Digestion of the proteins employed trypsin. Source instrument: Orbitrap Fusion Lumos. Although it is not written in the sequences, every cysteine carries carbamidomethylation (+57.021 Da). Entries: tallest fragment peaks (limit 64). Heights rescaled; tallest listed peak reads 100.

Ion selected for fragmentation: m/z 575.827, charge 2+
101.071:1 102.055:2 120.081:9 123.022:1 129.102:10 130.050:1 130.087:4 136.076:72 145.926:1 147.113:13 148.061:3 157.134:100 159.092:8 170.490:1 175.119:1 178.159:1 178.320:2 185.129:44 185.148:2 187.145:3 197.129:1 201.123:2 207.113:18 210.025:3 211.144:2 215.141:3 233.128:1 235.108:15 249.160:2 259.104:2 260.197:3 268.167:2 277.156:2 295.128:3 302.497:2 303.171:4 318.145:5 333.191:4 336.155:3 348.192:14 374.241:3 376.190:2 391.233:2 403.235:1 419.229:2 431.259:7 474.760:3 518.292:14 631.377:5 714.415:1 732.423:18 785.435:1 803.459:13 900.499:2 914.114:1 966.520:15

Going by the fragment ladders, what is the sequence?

Precursor m/z 575.827 at 2+ works out to 1149.639 Da neutral mass.

y series | from C-terminus | start H2O + H+ (19.018):
y1 147.113: +128.095 = K
y2 260.197: +113.084 = L/I
y3 374.241: +114.044 = N
y4 431.259: +57.018 = G
y5 518.292: +87.033 = S
y6 631.377: +113.085 = L/I
y7 732.423: +101.046 = T
y8 803.459: +71.036 = A
y9 966.520: +163.061 = Y
Mass difference, last y ion to MH+: 184.13 = a gap that fits A + L/I (order open)

b ions read from the N-terminal end; the starting point is a proton (1.007):
b2 185.129: +184.122 = a gap that fits A + L/I (order open)
b3 348.192: +163.063 = Y
b4 419.229: +71.037 = A

These singly charged ions give only part of the sequence: [184.122]YATLSGNLK. Any L could be I.

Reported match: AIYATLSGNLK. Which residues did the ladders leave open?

184.122 = AI (calculated 184.121)
Peptide mass: 1149.639 Da (calculated).

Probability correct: 99%
Ions assigned: 129.102 is y1-H2O, 130.087 is y1-NH3, 136.076 is Imm-Y, 147.113 is y1, 157.134 is a2, 185.129 is b2, 187.145 is internal TL-CO, 197.129 is internal TL-H2O, 201.123 is internal LS, 207.113 is internal YA-CO, 215.141 is internal TL, 235.108 is internal YA, 249.160 is internal IY-CO, 259.104 is internal SGN, 260.197 is y2, 277.156 is internal IY, 318.145 is internal YAT-H2O, 336.155 is internal YAT, 348.192 is b3, 374.241 is y3, 391.233 is a4, 419.229 is b4, 431.259 is y4, 474.760 is y9-H2O²⁺, 518.292 is y5, 631.377 is y6, 714.415 is y7-H2O, 732.423 is y7, 803.459 is y8, 966.520 is y9